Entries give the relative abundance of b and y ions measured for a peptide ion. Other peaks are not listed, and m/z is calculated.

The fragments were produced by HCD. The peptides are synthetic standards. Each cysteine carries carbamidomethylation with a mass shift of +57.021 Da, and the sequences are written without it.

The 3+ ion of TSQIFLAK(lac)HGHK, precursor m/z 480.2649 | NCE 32
• 147.113 → 50 [y1]
• 189.087 → 8 [b2]
• 284.172 → 3 [y2]
• 341.193 → 4 [y3]
• 375.206 → 2 [y6++]
• 430.230 → 1 [b4]
• 431.748 → 6 [y7++]
• 478.252 → 5 [y4]
• 481.271 → 100 [b8++]
• 505.283 → 12 [y8++]
• 561.825 → 10 [y9++]
• 625.854 → 3 [y10++]
• 669.370 → 8 [y11++]
• 678.368 → 8 [y5]
• 749.405 → 9 [y6]
• 862.489 → 5 [y7]
• 1009.558 → 7 [y8]
• 1122.642 → 1 [y9]

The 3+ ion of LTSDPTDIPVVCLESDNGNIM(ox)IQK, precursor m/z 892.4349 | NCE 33
• 147.113 → 83 [y1]
• 215.139 → 62 [b2]
• 275.171 → 29 [y2]
• 302.171 → 12 [b3]
• 388.255 → 16 [y3]
• 417.198 → 20 [b4]
• 535.291 → 31 [y4]
• 648.375 → 15 [y5]
• 730.325 → 41 [b7]
• 819.439 → 20 [y7]
• 843.409 → 100 [b8]
• 933.482 → 20 [y8]
• 1039.531 → 20 [b10]
• 1048.509 → 22 [y9]
• 1135.541 → 54 [y10]
• 1264.584 → 25 [y11]

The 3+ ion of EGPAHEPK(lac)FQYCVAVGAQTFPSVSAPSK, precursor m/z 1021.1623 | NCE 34
• 147.113 → 17 [y1]
• 234.145 → 14 [y2]
• 245.137 → 10 [y5++]
• 331.198 → 90 [y3]
• 402.235 → 24 [y4]
• 489.267 → 21 [y5]
• 492.220 → 26 [b5]
• 533.254 → 9 [b9++]
• 588.335 → 12 [y6]
• 597.283 → 26 [b10++]
• 621.263 → 39 [b6]
• 678.815 → 10 [b11++]
• 772.420 → 100 [y8]
• 773.417 → 38 [y16++]
• 918.432 → 32 [b8]
• 919.488 → 25 [y9]
• 1020.536 → 34 [y10]
• 1065.500 → 39 [b9]
• 1193.559 → 46 [b10]
• 1219.632 → 12 [y12]
• 1276.653 → 49 [y13]
• 1356.622 → 15 [b11]
• 1375.722 → 13 [y14]

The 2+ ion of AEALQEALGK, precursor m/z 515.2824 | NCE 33
• 147.113 → 36 [y1]
• 201.087 → 100 [b2]
• 204.134 → 27 [y2]
• 272.124 → 44 [b3]
• 317.218 → 22 [y3]
• 323.182 → 1 [y6++]
• 379.724 → 3 [y7++]
• 385.208 → 6 [b4]
• 388.255 → 26 [y4]
• 513.267 → 17 [b5]
• 517.298 → 31 [y5]
• 645.357 → 53 [y6]
• 758.441 → 36 [y7]
• 829.478 → 75 [y8]
• 883.452 → 4 [b9]
• 958.520 → 5 [y9]

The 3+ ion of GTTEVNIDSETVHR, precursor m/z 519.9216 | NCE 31
• 156.593 → 9 [y2++]
• 159.076 → 42 [b2]
• 175.119 → 100 [y1]
• 206.127 → 4 [y3++]
• 256.651 → 15 [y4++]
• 312.178 → 57 [y2]
• 364.688 → 12 [y6++]
• 389.167 → 6 [b4]
• 411.246 → 25 [y3]
• 422.201 → 21 [y7++]
• 478.743 → 3 [y8++]
• 535.765 → 10 [y9++]
• 585.299 → 14 [y10++]
• 641.337 → 37 [y5]
• 692.323 → 12 [b13++]
• 700.344 → 4 [y12++]
• 715.362 → 3 [b7]
• 728.369 → 66 [y6]
• 830.389 → 1 [b8]
• 843.396 → 68 [y7]
• 956.480 → 15 [y8]
• 1070.522 → 9 [y9]
• 1169.591 → 3 [y10]

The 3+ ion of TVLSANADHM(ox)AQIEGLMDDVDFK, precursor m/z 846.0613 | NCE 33
• 147.113 → 14 [y1]
• 201.123 → 100 [b2]
• 294.181 → 57 [y2]
• 312.155 → 2 [y5++]
• 314.207 → 12 [b3]
• 401.239 → 3 [b4]
• 409.208 → 29 [y3]
• 508.277 → 16 [y4]
• 528.743 → 5 [b10++]
• 564.261 → 2 [b11++]
• 623.304 → 21 [y5]
• 628.290 → 4 [b12++]
• 684.832 → 2 [b13++]
• 738.330 → 21 [y6]
• 869.371 → 30 [y7]
• 882.900 → 5 [y15++]
• 909.442 → 2 [b9]
• 940.414 → 2 [y16++]
• 975.932 → 3 [y17++]
• 982.455 → 8 [y8]
• 1032.954 → 2 [y18++]
• 1039.476 → 45 [y9]
• 1056.478 → 11 [b10]
• 1068.472 → 5 [y19++]
• 1111.988 → 8 [y20++]
• 1127.515 → 10 [b11]
• 1168.519 → 41 [y10]
• 1168.530 → 41 [y21++]
• 1255.574 → 11 [b12]
• 1281.603 → 18 [y11]
• 1368.658 → 2 [b13]
• 1409.662 → 4 [y12]
• 1480.699 → 8 [y13]
• 1627.734 → 2 [y14]
• 1764.793 → 2 [y15]

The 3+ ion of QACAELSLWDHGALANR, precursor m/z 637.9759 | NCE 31
• 175.119 → 55 [y1]
• 200.103 → 33 [b2]
• 289.162 → 80 [y2]
• 360.134 → 13 [b3]
• 360.199 → 9 [y3]
• 369.704 → 20 [y7++]
• 473.283 → 32 [y4]
• 520.257 → 52 [y9++]
• 544.320 → 12 [y5]
• 560.213 → 1 [b5]
• 576.799 → 31 [y10++]
• 601.342 → 60 [y6]
• 620.315 → 100 [y11++]
• 676.857 → 39 [y12++]
• 738.401 → 28 [y7]
• 741.378 → 32 [y13++]
• 776.897 → 13 [y14++]
• 812.383 → 3 [b15++]
• 853.427 → 41 [y8]
• 856.912 → 41 [y15++]
• 1039.507 → 24 [y9]
• 1152.591 → 1 [y10]
• 1174.520 → 3 [b10]
• 1239.623 → 7 [y11]